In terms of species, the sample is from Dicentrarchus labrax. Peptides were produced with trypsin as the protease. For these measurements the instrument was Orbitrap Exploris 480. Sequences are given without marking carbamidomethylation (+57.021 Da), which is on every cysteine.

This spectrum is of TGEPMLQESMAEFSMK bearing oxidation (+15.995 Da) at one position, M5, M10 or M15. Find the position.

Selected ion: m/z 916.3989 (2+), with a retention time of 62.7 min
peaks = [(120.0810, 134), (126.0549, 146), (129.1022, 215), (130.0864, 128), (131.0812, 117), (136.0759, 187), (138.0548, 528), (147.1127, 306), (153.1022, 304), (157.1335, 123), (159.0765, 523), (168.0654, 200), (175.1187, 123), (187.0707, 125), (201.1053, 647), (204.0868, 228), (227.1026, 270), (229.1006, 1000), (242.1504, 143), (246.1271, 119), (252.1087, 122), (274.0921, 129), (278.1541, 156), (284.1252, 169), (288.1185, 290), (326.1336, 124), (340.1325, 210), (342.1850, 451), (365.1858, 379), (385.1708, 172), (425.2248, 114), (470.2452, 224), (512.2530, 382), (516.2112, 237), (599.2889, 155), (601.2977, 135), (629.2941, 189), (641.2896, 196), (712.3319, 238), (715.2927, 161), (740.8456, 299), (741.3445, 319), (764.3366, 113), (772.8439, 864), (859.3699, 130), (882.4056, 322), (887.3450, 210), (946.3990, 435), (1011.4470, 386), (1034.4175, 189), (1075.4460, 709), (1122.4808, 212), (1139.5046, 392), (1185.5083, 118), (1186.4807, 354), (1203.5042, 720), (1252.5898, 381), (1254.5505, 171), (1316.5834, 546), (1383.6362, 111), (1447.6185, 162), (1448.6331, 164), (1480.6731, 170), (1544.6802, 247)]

M10 carries the modification: TGEPMLQESM(ox)AEFSMK. M10 fits y9 at 1075.4460, y10 at 1203.5042 and y11 at 1316.5834; the alternative, M5, fails to. There is a fit between y3 at 365.1858, y4 at 512.2530 and y6 at 712.3319 and M10, and none between y3 at 365.1858, y4 at 512.2530 and y6 at 712.3319 and M15.

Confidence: 0.99
Peak identities:
120.08 → imm(F)
129.10 → y1-18
130.09 → y1-17
131.08 → a2
147.11 → y1
159.08 → b2
187.07 → int. GE
201.11 → int. PM-28
227.10 → int. EP
229.10 → int. PM
242.15 → int. LQ
278.15 → y2
284.13 → int. GEP
288.12 → b3
342.19 → int. PML
365.19 → y3
385.17 → b4
470.25 → int. PMLQ
512.25 → y4
516.21 → b5
599.29 → int. PMLQE
601.30 → a6
629.29 → b6
641.29 → y5
712.33 → y6
740.85 → y13-64(2+)
741.34 → y13-64(2+) iso1
764.34 → y13-17(2+)
772.84 → y13(2+)
859.37 → y7
882.41 → y8-64
946.40 → y8
1011.45 → y9-64
1075.45 → y9
1139.50 → y10-64
1186.48 → y10-17
1203.50 → y10
1252.59 → y11-64
1316.58 → y11
1447.62 → y12
1448.63 → y12 iso1
1480.67 → y13-64
1544.68 → y13